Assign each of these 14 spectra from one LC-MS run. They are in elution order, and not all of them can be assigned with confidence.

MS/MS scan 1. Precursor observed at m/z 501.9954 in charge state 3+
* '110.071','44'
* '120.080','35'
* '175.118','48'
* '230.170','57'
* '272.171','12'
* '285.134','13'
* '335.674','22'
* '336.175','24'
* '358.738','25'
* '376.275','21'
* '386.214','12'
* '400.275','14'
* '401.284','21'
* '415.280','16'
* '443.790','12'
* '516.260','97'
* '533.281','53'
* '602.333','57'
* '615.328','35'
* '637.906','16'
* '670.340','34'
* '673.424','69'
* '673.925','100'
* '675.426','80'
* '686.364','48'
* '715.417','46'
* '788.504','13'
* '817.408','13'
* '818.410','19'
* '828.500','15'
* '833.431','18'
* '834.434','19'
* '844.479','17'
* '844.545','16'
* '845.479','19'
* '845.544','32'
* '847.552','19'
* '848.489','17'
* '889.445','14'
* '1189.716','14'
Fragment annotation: tag ion at 230.170, b2^2+ at 358.738, y1 at 376.275, b3^2+ at 415.280, b4^2+ at 443.790, y4 at 675.426, y5 at 788.504
Match: [TMT6plex]-K[TMT6plex]ELGLEK[TMT6plex]
ID confidence: 90%
Cleavages seen: 4 of 6
Likely interfering peptide: [TMT6plex]-GNDVAFHFNPR/3 at m/z 501.60, with y1 at 175.118, y2 at 272.171, y3 at 386.214, b3 at 516.260, y4 at 533.281, b4 at 615.328, y5 at 670.340, b5 at 686.364, y6 at 817.408, b6 at 833.431

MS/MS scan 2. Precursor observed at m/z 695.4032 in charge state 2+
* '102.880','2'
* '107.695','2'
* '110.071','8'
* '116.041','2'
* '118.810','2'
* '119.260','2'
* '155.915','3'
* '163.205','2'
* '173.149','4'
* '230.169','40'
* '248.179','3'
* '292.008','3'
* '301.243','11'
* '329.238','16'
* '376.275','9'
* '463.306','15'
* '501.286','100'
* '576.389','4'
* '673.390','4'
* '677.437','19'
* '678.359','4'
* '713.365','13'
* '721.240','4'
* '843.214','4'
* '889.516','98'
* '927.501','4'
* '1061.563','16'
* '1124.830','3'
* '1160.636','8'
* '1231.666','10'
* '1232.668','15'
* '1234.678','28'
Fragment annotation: tag ion at 230.169, a1 at 301.243, b1 at 329.238, y1 at 376.275, y2 at 463.306, b3 at 501.286, y3 at 576.389, y4 at 677.437, b5 at 713.365, y6 at 889.516, b7 at 927.501, y8 at 1061.563
Match: [TMT6plex]-VGDPDTLSK[TMT6plex]
ID confidence: 99%
Cleavages seen: 6 of 8

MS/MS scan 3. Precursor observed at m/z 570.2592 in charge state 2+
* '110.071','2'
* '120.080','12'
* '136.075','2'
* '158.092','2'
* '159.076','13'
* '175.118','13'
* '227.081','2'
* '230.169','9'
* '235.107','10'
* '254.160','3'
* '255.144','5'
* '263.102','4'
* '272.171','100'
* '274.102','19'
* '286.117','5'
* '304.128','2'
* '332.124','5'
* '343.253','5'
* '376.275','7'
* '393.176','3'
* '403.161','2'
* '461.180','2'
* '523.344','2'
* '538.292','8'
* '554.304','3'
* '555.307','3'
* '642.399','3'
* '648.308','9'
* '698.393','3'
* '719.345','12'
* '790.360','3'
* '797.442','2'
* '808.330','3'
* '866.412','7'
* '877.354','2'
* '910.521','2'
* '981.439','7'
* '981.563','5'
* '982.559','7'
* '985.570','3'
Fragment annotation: no assignments
Match: no reliable match

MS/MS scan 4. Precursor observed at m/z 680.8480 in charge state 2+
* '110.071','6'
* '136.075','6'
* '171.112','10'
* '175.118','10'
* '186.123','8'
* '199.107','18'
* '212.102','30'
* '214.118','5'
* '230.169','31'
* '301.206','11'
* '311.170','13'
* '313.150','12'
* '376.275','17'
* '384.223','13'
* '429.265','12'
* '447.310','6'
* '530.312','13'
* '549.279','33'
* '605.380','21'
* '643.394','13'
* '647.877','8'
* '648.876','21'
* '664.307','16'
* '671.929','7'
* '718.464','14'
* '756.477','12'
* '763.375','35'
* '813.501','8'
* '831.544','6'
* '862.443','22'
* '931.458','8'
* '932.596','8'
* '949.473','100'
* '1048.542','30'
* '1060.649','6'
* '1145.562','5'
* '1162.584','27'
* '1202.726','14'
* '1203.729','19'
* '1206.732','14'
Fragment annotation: no assignments
Match: no confident match

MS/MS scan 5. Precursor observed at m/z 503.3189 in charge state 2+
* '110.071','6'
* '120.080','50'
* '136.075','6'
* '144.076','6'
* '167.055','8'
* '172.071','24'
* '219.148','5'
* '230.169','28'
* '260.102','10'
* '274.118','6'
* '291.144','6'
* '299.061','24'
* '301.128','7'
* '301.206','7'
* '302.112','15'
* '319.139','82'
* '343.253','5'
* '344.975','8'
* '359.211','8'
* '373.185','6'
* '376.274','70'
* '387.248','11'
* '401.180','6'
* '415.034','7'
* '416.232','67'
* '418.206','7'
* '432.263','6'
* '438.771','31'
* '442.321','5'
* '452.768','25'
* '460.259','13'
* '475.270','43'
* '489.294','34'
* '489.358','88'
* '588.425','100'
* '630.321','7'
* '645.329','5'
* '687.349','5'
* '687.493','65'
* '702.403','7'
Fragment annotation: no assignments
Match: unidentified

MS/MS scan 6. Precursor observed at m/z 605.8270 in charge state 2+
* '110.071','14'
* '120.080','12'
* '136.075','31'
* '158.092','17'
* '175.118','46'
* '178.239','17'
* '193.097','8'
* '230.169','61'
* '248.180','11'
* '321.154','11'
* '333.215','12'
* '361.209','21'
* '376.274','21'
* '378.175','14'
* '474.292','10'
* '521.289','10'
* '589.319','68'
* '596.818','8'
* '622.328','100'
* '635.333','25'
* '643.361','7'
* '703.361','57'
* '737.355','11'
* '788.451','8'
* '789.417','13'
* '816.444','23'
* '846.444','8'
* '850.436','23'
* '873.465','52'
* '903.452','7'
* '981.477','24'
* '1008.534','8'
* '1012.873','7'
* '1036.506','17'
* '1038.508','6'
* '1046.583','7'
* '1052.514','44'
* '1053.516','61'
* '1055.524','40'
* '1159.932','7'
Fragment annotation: immonium Y at 136.075, y1-17 at 158.092, y1 at 175.118, tag ion at 230.169, y2-17 at 321.154, a1 at 333.215, b1 at 361.209, y3-17 at 378.175, b2 at 474.292, b3 at 589.319, precursor-18^2+ at 596.818, y5 at 622.328, b4 at 703.361, y6 at 737.355, a5 at 788.451, b5 at 816.444, y7 at 850.436, b6 at 873.465
Match: [TMT6plex]-MLDNLGYR
ID confidence: 99%
Cleavages seen: 7 of 7

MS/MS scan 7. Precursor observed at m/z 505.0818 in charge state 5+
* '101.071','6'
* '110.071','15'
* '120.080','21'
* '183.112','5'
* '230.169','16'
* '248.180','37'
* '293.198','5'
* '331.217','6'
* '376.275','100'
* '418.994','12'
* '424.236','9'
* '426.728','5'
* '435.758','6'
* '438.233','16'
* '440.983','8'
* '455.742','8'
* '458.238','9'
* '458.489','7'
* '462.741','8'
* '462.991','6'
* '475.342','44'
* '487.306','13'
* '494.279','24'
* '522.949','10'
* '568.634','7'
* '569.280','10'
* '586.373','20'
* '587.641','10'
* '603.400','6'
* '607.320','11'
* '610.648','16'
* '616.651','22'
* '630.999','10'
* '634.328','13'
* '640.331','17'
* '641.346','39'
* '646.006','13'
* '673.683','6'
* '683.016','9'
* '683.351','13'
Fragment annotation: no assignments
Match: no confident match

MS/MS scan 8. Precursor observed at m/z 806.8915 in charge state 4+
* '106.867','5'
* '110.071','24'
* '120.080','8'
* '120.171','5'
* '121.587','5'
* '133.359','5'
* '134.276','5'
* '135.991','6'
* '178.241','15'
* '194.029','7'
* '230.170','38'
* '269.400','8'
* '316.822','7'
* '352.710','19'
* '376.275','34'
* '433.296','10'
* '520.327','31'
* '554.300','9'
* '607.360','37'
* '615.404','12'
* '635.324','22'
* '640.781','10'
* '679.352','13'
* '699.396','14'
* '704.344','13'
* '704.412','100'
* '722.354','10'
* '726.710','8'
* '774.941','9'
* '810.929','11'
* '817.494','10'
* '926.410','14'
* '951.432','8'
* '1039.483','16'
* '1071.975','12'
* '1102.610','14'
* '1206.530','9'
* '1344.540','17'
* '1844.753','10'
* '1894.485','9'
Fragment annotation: immonium H at 110.071, immonium F at 120.080, tag ion at 230.170, y5^2+ at 352.710, y1 at 376.275, y2 at 433.296, y3 at 520.327, y4 at 607.360, b3 at 635.324, b4-18 at 704.344, y5 at 704.412, b4 at 722.354, y13^2+ at 810.929, y6 at 817.494, b6 at 926.410, b10 at 1344.540
Match: [TMT6plex]-EFESM[Oxidation]GSESDIFTHLGEHELPSSGK[TMT6plex]
ID confidence: 90%
Cleavages seen: 11 of 24

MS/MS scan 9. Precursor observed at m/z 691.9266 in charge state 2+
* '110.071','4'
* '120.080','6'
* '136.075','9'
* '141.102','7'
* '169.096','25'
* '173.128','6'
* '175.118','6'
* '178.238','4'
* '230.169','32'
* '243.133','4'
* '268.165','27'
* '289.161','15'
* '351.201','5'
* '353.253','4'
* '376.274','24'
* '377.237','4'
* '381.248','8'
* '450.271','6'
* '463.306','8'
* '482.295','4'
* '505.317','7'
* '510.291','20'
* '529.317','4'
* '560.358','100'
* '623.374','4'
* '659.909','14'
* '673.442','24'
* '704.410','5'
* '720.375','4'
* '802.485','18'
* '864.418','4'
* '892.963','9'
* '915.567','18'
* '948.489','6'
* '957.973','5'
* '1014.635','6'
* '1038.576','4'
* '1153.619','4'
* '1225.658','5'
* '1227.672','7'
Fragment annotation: no assignments
Match: unidentified

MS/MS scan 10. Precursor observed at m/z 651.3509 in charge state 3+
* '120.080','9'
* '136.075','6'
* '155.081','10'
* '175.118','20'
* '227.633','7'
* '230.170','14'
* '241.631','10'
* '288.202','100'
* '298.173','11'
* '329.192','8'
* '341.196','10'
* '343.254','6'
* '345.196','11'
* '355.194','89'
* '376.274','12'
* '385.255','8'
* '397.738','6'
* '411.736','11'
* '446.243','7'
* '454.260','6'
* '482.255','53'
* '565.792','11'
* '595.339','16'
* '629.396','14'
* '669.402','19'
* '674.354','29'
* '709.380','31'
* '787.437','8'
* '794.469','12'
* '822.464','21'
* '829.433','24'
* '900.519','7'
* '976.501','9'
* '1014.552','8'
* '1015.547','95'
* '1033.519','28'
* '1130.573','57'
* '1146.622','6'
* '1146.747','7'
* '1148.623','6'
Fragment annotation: immonium F at 120.080, PG internal at 155.081, y1 at 175.118, tag ion at 230.170, b2^2+ at 241.631, y2 at 288.202, b3^2+ at 298.173, b1 at 345.196, b4^2+ at 355.194, y3 at 385.255, b5^2+ at 411.736, a2 at 454.260, b2 at 482.255, y10^2+ at 565.792, b3 at 595.339, y6 at 669.402, b4 at 709.380, a5 at 794.469, b5 at 822.464, y7 at 829.433, y8 at 976.501, y9 at 1033.519, y10 at 1130.573
Match: [TMT6plex]-DHINLPGFC[Carbamidomethyl]GLNPLR
ID confidence: 99%
Cleavages seen: 12 of 14
Likely interfering peptide: [TMT6plex]-SEIDLLDIR/2 at m/z 651.88, with b2 at 446.243, y5 at 629.396, b4 at 674.354, b5 at 787.437, b6 at 900.519, b7 at 1015.547

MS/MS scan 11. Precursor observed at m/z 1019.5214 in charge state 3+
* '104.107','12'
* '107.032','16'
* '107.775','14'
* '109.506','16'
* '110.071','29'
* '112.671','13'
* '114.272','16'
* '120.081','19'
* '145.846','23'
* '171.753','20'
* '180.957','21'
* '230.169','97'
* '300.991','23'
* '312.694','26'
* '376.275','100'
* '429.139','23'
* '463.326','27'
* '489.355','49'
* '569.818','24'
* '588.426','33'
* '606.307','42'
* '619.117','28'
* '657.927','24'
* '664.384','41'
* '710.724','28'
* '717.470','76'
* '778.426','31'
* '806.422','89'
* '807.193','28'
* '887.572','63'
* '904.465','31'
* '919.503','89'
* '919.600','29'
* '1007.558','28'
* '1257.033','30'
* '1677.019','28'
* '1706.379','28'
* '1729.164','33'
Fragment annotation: immonium F at 120.081, tag ion at 230.169, y1 at 376.275, y2 at 489.355, y3 at 588.426, b3 at 606.307, y4 at 717.470, a5 at 778.426, b5 at 806.422, y6 at 887.572, b6 at 919.503
Match: [TMT6plex]-NFDSIISSNC[Carbamidomethyl]TEELENSGIEVLK[TMT6plex]
ID confidence: 90%
Cleavages seen: 8 of 22

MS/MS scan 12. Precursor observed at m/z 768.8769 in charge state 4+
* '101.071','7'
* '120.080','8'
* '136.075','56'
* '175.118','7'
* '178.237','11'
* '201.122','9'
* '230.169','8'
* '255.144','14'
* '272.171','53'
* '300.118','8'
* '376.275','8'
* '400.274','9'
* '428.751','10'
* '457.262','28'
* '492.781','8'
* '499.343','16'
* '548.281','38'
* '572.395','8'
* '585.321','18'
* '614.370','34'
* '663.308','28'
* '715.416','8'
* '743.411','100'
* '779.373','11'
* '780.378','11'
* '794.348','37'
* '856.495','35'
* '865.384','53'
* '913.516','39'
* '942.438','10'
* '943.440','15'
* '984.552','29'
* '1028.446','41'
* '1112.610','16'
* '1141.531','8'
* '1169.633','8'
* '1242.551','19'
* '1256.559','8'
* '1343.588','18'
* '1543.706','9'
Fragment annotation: immonium Q at 101.071, immonium F at 120.080, immonium Y at 136.075, y1 at 175.118, TV internal at 201.122, tag ion at 230.169, y2-17 at 255.144, y2 at 272.171, b2 at 400.274, b3 at 499.343, y4 at 548.281, b4 at 614.370, y5 at 663.308, a5 at 715.416, b5 at 743.411, y6 at 794.348, b6 at 856.495, y7 at 865.384, b7 at 913.516, b8 at 984.552, y8 at 1028.446, b9 at 1112.610, y9 at 1141.531, b10 at 1169.633, y10 at 1256.559, y11 at 1343.588, y13 at 1543.706
Match: [TMT6plex]-VAVDELGAQGC[Carbamidomethyl]TVTVSDLYAMDFEPR
ID confidence: 99%
Cleavages seen: 20 of 25

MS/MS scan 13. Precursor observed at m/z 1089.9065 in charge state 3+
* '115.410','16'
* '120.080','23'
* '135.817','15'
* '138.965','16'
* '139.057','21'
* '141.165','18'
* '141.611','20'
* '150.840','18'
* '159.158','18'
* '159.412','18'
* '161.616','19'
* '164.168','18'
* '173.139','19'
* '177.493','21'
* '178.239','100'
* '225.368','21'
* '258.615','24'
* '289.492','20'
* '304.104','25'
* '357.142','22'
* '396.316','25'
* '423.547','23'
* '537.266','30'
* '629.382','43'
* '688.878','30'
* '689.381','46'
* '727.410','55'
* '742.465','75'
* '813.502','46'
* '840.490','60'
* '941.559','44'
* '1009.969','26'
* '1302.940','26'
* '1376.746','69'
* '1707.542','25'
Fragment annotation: no assignments
Match: unidentified

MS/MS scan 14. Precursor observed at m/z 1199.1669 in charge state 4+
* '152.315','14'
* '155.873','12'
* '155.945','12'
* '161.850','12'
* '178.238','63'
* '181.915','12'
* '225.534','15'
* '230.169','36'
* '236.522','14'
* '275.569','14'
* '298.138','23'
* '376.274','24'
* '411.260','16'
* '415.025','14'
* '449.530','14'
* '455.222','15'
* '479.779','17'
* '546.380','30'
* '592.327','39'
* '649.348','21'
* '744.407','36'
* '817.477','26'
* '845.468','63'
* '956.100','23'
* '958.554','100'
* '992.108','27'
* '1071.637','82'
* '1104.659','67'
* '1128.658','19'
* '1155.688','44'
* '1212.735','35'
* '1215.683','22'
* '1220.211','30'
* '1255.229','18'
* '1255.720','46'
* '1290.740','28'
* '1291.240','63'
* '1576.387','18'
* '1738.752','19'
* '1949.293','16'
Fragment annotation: tag ion at 230.169, PEA internal at 298.138, y1 at 376.274, y3 at 546.380, b3 at 592.327, b4 at 649.348, a6 at 817.477, b6 at 845.468, y13^2+ at 956.100, b7 at 958.554, b8 at 1071.637, y16^2+ at 1104.659, b9 at 1128.658, y9 at 1212.735, b10 at 1215.683, y19^2+ at 1255.229, y19^2+ isotope at 1255.720, y20^2+ at 1290.740, y20^2+ isotope at 1291.240
Match: [TMT6plex]-SFQGPVLIGSSQGGVNIEDVAAETPEAIVK[TMT6plex]EPIDIVEGIK[TMT6plex]
ID confidence: 90%
Cleavages seen: 14 of 39

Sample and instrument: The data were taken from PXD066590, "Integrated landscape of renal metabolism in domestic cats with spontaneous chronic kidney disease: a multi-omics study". Sample origin: Felis catus. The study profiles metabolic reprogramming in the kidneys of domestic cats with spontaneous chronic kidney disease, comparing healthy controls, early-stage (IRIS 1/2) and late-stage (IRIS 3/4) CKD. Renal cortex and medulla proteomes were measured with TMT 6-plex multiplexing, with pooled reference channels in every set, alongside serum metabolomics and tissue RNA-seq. Recorded for this sample: material: kidney cortex. Proteins were cut into peptides with trypsin. For these measurements the instrument was Orbitrap Fusion Lumos.